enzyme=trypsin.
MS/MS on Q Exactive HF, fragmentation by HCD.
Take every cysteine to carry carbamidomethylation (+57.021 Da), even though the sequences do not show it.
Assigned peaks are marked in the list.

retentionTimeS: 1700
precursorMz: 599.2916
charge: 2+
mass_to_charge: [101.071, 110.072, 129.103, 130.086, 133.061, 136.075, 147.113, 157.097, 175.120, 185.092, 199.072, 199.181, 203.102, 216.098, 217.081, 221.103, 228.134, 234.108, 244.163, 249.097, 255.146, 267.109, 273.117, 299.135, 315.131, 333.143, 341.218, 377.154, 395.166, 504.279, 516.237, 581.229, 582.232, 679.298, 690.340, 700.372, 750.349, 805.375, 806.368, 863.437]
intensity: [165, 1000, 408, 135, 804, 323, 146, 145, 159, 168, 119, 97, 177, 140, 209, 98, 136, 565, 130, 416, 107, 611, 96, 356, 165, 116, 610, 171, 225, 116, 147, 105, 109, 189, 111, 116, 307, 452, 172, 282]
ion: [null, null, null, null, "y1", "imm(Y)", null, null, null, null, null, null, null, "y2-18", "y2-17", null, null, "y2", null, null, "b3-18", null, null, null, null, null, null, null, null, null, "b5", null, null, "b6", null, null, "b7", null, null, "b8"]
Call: KGSENYALTTN
Confidence: confident
Other contenders: none found
Formula: C50H80N14O20
Monoisotopic mass: 1196.5673 Da
Neutral mass: 1196.569 Da
Peptide ends: one end was not made by the enzyme